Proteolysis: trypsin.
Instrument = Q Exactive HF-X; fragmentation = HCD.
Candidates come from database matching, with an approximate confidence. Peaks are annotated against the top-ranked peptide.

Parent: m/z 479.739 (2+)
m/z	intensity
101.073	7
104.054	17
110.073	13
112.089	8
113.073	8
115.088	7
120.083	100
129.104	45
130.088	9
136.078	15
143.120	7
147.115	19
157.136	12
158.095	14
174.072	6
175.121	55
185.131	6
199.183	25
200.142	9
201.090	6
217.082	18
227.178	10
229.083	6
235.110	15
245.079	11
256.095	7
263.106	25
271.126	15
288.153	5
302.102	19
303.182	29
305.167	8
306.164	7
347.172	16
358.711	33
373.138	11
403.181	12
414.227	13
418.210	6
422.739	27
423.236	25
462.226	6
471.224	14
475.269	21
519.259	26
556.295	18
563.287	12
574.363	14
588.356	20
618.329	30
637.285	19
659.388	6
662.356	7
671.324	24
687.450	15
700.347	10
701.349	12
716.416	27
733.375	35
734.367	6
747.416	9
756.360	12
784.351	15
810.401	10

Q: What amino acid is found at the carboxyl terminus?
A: Arginine [R].

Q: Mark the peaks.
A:
120.083: immonium F
175.121: y_1
671.324: y_5
637.285: b_5
556.295: y_4
104.054: immonium M
136.078: immonium Y
784.351: b_6
271.126: b_2-NH3
471.224: precursor-NH3++
158.095: y_1-NH3
756.360: a_6
403.181: b_3
810.401: y_6-NH3
305.167: y_2-NH3
112.089: immonium R-NH3
288.153: b_2

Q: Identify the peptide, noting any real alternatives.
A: MRDYAFR [very strong]

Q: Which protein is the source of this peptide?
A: ATP-grasp domain-containing protein (KII88_00955, A0AB35FX43, Leuconostoc gelidum), residues 267 to 273; number of other genes with the same peptide: 2.

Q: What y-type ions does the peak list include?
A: y1, y4 and y5.

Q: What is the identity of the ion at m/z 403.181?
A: m/z 403.181 is due to b_3, that is, the first 3 residues (MRD), charge 1+.